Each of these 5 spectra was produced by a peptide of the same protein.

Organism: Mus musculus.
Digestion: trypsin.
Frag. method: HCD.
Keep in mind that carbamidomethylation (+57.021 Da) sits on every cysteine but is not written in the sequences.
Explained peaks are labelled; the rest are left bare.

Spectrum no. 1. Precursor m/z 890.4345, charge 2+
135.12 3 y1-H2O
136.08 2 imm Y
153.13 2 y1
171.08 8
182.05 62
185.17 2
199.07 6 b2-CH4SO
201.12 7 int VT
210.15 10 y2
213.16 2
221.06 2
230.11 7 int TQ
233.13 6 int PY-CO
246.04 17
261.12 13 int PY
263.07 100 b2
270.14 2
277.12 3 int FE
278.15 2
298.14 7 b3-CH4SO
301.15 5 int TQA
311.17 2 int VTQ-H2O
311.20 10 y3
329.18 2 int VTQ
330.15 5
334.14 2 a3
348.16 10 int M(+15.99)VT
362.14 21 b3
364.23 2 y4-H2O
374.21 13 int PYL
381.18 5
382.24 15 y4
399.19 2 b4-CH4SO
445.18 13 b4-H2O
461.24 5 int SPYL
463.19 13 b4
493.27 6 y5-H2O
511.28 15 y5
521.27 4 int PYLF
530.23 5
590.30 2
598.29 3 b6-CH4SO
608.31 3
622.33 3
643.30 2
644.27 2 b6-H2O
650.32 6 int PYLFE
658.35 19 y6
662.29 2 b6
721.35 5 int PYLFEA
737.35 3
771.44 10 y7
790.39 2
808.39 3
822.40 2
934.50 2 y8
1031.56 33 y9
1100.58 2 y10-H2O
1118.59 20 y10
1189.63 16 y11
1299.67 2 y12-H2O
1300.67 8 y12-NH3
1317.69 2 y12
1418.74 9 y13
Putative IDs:
  DM(+15.99)VTQASPYLFEATGK(+6.02) - 0.99

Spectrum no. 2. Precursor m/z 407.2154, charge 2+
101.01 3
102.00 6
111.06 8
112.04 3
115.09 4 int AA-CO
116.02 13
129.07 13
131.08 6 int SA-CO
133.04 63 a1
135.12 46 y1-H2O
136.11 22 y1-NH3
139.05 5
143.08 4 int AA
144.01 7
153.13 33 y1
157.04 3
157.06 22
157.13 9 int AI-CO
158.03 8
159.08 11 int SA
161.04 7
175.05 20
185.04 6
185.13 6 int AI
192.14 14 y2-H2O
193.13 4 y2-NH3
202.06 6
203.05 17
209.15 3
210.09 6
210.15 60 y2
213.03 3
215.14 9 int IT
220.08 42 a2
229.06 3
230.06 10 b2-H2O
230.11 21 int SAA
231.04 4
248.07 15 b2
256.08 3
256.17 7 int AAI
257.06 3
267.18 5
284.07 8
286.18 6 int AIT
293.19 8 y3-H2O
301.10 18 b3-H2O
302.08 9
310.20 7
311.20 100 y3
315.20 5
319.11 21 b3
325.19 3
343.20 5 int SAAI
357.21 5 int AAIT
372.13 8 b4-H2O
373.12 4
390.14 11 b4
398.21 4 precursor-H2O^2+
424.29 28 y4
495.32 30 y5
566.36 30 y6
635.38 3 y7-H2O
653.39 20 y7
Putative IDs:
  CSAAITGK(+6.02) - 0.99

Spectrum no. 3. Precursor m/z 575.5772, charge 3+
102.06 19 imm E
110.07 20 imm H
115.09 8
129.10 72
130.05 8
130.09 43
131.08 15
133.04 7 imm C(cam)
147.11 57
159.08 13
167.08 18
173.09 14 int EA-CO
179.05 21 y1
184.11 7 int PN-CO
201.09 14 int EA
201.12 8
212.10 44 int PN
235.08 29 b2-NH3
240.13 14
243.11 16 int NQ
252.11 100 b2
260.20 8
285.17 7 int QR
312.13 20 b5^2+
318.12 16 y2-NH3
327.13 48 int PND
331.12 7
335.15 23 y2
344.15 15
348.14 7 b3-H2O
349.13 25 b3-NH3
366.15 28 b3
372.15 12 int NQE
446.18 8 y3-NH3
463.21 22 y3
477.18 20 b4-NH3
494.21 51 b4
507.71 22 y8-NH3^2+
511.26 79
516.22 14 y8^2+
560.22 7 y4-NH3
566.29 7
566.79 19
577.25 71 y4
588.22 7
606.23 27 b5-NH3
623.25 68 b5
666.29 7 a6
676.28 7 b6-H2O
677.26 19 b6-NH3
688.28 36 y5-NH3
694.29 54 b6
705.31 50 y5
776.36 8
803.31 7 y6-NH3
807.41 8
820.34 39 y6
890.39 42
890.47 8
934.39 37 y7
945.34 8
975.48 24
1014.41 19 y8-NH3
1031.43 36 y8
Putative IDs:
  NHNQEAPNDQNQRC - 0.99

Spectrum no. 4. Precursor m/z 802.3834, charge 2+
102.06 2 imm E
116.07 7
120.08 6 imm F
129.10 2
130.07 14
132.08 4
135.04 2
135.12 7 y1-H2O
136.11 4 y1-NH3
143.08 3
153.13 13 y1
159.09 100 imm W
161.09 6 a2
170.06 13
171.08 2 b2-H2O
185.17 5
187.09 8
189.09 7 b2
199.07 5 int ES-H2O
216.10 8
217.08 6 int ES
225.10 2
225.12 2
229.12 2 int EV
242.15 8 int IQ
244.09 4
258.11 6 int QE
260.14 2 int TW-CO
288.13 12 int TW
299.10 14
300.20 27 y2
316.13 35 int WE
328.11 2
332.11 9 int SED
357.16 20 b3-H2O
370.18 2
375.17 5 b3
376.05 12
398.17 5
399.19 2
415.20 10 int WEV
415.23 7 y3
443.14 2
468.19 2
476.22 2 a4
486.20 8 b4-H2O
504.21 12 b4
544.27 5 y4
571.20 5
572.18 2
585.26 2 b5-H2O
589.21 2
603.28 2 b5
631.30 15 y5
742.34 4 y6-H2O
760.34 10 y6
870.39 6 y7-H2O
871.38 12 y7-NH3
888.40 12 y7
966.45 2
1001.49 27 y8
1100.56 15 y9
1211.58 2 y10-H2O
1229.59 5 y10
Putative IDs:
  STWEVIQESEDFK(+6.02) - 0.99

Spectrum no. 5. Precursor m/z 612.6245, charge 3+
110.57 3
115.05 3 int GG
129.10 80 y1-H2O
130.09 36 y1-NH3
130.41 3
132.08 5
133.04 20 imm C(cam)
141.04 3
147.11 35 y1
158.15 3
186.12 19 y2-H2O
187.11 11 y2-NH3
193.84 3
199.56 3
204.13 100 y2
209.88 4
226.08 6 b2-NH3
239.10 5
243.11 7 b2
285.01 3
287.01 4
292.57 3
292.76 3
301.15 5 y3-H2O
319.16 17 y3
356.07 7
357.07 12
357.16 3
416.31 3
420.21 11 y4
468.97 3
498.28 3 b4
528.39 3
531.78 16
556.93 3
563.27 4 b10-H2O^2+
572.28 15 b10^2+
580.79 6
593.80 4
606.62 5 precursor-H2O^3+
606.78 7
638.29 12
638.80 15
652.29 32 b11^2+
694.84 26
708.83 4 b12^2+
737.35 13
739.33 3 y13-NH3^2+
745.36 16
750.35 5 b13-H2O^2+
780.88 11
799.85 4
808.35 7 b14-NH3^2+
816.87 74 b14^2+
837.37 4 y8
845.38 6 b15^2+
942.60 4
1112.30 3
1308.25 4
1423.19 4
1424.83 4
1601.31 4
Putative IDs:
  NQVRRCQGGSCITN(+0.98)GK - 0.99

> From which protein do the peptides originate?
Calcium-activated chloride channel regulator 1 (Clca1, Q9D7Z6).

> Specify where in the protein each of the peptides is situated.
DMVTQASPYLFEATGK (55-70), CSAAITGK (187-194), NQVRRCQGGSCITNGK (195-210), NHNQEAPNDQNQRC (255-268), STWEVIQESEDFK (272-284).

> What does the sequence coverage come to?
That is 67 of 913 residues, so 7%.